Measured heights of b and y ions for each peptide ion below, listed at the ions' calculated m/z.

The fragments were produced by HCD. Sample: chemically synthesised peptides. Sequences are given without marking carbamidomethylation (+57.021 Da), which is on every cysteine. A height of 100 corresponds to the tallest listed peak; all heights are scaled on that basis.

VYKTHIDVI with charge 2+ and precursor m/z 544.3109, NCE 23
132.10=11 y1+
231.17=18 y2+
263.14=20 b2+
371.72=4 b6++
413.25=7 y7++
429.23=48 b7++
478.76=100 b8++
494.78=13 y8++
629.34=9 b5+
697.39=13 y6+
742.42=14 b6+
825.48=38 y7+
857.45=25 b7+
956.52=15 b8+
988.55=16 y8+

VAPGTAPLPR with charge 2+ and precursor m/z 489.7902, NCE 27
171.11=4 b2+
175.12=1 y1+
268.17=1 b3+
272.17=1 y2+
325.19=1 b4+
327.70=1 y6++
356.21=1 y7++
385.26=1 y3+
404.74=100 y8++
426.23=1 b5+
440.26=5 y9++
482.31=17 y4+
497.27=1 b6+
553.35=4 y5+
654.39=4 y6+
711.41=7 y7+
808.47=9 y8+
879.50=1 y9+

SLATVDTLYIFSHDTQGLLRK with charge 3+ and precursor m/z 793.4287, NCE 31
147.11=5 y1+
201.12=100 b2+
272.16=28 b3+
303.21=5 y2+
373.21=14 b4+
416.30=6 y3+
472.28=3 b5+
529.38=1 y4+
534.30=6 y9++
577.82=7 y10++
586.40=7 y5+
587.30=2 b6+
651.35=14 y11++
707.89=18 y12++
714.46=4 y6+
789.43=37 y13++
815.51=23 y7+
845.97=16 y14++
896.49=22 y15++
930.54=16 y8+
954.00=53 y16++
1003.54=32 y17++
1054.06=31 y18++
1067.60=17 y9+
1089.58=44 y19++
1154.63=25 y10+
1301.70=37 y11+
1414.78=16 y12+
1577.84=14 y13+
1690.93=2 y14+

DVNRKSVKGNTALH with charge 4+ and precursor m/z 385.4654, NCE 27
156.08=52 y1+
170.60=1 y3++
215.10=6 b2+
221.13=2 y4++
269.16=9 y2+
307.17=1 b5++
309.51=1 y9+++
328.86=1 b9+++
340.20=9 y3+
350.69=2 b6++
352.20=6 y10+++
366.87=1 b10+++
370.71=8 y7++
400.22=2 b7++
400.55=2 b11+++
404.24=4 y11+++
420.24=3 y8++
424.23=2 b12+++
441.25=7 y4+
442.25=100 y12+++
463.76=10 y9++
464.27=6 b8++
475.28=12 y13+++
485.25=1 b4+
492.78=5 b9++
527.80=2 y10++
549.80=2 b10++
555.29=2 y5+
600.33=2 b11++
612.31=9 y6+
635.85=8 b12++
662.88=1 y12++
740.40=2 y7+
799.44=1 b7+

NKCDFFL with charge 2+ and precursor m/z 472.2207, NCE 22
132.10=71 y1+
243.15=6 b2+
259.61=1 b4++
279.17=42 y2+
333.14=10 b5++
403.18=2 b3+
406.67=12 b6++
426.24=1 y3+
518.20=13 b4+
665.27=100 b5+
701.30=3 y5+
812.34=79 b6+
829.39=4 y6+